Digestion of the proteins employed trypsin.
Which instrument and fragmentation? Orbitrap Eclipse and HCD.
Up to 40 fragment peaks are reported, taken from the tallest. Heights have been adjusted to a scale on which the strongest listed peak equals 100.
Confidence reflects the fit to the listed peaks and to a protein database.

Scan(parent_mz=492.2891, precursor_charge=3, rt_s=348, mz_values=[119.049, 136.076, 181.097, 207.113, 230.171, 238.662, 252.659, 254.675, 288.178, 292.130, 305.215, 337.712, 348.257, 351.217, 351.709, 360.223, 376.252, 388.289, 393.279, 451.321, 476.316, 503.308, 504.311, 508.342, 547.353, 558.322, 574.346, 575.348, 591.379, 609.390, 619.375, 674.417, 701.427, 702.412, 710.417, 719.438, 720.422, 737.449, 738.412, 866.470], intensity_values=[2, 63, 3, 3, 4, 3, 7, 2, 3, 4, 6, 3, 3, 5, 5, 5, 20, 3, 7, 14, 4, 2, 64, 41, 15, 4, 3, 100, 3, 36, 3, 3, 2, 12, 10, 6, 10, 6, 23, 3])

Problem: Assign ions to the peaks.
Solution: 451.321 [y1 +K[TMTpro]], 508.342 [y2 +G], 254.675 [y2(2+)], 609.390 [y3 +T], 737.449 [y4 +Q], 376.252 [b1 +[TMTpro]-A], 504.311 [b2 +Q], 575.348 [b3 +A], 738.412 [b4 +Y], 866.470 [b5 +Q], 591.379 [y3-H2O], 719.438 [y4-H2O], 720.422 [y4-NH3], 360.223 [y4-H2O(2+)], 558.322 [b3-NH3], 348.257 [a1], 476.316 [a2], 547.353 [a3], 710.417 [a4], 292.130 [int. YQ], 136.076 [immonium Y], 305.215 [tag ion]

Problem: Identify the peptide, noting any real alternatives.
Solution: [TMTpro]-AQAYQTGK[TMTpro] [near certain]

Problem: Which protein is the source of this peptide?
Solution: Endoplasmin (Hsp90b1, P08113), residues 664 to 671.